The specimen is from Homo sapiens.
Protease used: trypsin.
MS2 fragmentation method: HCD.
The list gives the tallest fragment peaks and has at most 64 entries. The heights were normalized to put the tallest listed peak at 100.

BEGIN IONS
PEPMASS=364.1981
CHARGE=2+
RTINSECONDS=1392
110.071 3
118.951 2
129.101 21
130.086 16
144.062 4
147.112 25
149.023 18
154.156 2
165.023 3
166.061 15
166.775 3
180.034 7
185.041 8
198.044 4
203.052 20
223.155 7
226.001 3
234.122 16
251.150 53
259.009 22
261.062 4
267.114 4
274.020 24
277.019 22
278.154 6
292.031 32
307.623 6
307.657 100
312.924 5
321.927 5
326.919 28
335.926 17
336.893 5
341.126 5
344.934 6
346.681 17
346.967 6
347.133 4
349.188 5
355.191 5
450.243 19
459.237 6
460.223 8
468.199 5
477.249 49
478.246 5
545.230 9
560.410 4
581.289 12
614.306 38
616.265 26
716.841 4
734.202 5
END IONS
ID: LHQAMK
Reliability: secure
Formula: C31H54N10O8S | Calculated mass: 726.3847 Da | Mass error: -4.2 ppm | Explained intensity: 50% | Cleavages seen: 5 of 5 | Source protein: Annexin A1 (ANXA1, P04083) | Protein positions: 282-287 | Taxon: Homo sapiens | Neutral mass: 726.382 Da
Fragment ions:
110.071 immonium H
129.101 y(1)-H2O
130.086 y(1)-NH3
147.112 y(1)
223.155 a(2)
251.150 b(2)
278.154 y(2)
307.657 y(5)(2+)
349.188 y(3)
355.191 p-H2O(2+)
450.243 b(4)
459.237 y(4)-H2O
460.223 y(4)-NH3
468.199 int HQAM
477.249 y(4)
581.289 b(5)
614.306 y(5)